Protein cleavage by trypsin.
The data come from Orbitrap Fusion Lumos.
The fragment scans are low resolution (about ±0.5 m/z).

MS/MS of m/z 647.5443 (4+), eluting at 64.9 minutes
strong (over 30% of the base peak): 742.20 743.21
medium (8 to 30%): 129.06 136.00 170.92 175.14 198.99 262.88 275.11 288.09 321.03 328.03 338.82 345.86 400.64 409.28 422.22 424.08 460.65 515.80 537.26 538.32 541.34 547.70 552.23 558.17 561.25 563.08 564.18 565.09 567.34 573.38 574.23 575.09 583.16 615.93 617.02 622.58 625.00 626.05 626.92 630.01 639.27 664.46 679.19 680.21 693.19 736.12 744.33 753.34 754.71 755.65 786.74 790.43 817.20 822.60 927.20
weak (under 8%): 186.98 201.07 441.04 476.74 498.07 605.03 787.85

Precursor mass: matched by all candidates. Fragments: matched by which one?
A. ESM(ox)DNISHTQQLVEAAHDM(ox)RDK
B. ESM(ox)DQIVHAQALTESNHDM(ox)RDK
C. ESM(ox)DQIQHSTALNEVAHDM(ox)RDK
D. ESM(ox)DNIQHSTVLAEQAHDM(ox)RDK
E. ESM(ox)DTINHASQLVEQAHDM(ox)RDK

E

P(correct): 99%
What each peak is: 742.20 [y19³⁺], 615.93 [b11²⁺], 565.09 [y4], 129.06 [y1-H2O], 786.74 [b14²⁺ or y13²⁺], 573.38 [y9²⁺], 198.99 [b2-H2O], 680.21 [y5], 693.19 [b6], 822.60 [y14²⁺], 817.20 [y6]